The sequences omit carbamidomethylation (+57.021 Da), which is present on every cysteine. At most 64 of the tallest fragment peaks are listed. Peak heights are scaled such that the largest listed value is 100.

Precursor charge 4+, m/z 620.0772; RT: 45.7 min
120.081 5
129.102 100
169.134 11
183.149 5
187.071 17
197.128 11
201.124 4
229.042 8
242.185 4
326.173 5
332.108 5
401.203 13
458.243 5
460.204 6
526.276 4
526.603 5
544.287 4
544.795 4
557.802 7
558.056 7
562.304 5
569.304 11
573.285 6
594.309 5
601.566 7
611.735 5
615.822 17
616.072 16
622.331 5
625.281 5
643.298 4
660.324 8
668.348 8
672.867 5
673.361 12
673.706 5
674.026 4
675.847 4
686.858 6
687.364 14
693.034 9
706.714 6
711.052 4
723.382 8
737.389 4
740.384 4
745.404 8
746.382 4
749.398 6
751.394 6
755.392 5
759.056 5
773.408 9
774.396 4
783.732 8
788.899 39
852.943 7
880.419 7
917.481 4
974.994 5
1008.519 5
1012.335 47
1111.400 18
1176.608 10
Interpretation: KDTDISIKPEGVREPDKPAPVEG (99%)
Precursor error: -0.5 ppm | Matched intensity: 38% | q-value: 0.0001 | Measured neutral mass: 2476.280 Da | Residues whose order the peaks leave open: T3-D4, G11-D16, P18-A19, P20-G23
Fragment assignments: 187.071 y2-H2O, 326.173 int PVE, 332.108 int DTD, 401.203 y4, 460.204 b4, 526.276 y15 3+, 569.304 y6, 573.285 b5, 594.309 b16 3+, 615.822 prec-NH3 4+, 616.072 prec-NH3 4+ 13C, 643.298 b6-NH3, 660.324 b6, 673.361 y19 3+, 675.847 y13 2+, 693.034 b19 3+, 740.384 y14 2+, 745.404 y21 3+, 755.392 b7-H2O, 773.408 b7, 783.732 y22 3+, 788.899 y15 2+, 852.943 y16 2+, 1176.608 y11-H2O

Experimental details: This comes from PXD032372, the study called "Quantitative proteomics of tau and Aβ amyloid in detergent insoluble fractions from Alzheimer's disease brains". The sample originates from Homo sapiens. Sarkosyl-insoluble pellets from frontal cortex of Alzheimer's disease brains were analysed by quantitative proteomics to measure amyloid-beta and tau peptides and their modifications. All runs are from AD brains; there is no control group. Sample conditions: material: frontal cortex; clinical group: Alzheimer's disease. Digestion of the proteins employed Lys-N. Instrument: Orbitrap Eclipse (fragmentation by HCD).